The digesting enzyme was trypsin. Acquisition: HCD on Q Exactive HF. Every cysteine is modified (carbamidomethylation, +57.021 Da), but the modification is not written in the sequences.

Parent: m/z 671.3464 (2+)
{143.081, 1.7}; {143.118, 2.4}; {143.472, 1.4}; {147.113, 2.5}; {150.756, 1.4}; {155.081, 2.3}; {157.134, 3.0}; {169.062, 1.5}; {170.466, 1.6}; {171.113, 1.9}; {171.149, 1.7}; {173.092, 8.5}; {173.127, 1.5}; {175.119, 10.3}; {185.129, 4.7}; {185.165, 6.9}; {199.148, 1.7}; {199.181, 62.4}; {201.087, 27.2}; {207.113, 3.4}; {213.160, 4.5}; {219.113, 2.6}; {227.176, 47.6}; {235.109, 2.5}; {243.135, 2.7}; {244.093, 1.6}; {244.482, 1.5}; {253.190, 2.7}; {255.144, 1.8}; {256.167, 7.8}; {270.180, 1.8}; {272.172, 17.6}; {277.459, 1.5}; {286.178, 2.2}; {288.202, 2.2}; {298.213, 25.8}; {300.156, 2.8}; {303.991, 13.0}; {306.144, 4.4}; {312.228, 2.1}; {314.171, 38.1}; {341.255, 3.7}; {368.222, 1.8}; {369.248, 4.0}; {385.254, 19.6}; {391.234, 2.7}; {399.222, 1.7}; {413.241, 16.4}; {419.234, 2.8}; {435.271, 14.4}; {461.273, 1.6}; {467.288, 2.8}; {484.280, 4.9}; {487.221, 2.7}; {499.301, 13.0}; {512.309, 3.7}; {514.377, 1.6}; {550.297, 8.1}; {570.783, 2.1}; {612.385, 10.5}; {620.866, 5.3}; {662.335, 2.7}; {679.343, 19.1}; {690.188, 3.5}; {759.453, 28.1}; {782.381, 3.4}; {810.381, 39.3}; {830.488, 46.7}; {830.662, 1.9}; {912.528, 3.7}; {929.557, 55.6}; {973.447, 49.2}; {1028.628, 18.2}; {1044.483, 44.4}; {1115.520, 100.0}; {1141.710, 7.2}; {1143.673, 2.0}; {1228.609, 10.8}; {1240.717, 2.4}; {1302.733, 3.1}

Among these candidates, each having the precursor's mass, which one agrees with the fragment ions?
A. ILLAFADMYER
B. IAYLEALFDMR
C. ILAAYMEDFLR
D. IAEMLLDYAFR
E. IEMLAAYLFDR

C, sequence ILAAYMEDFLR.

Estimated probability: 0.99
Peak labels: 143.08 internal AA, 157.13 internal LA-CO, 175.12 y1, 185.13 internal LA, 199.18 a2, 207.11 internal AY-CO, 227.18 b2, 235.11 internal AY, 256.17 internal LAA, 288.20 y2, 298.21 b3, 306.14 internal AAY, 341.26 a4, 369.25 b4, 435.27 y3, 487.22 y7²⁺, 550.30 y4, 679.34 y5, 810.38 y6, 973.45 y7, 1044.48 y8, 1115.52 y9, 1228.61 y10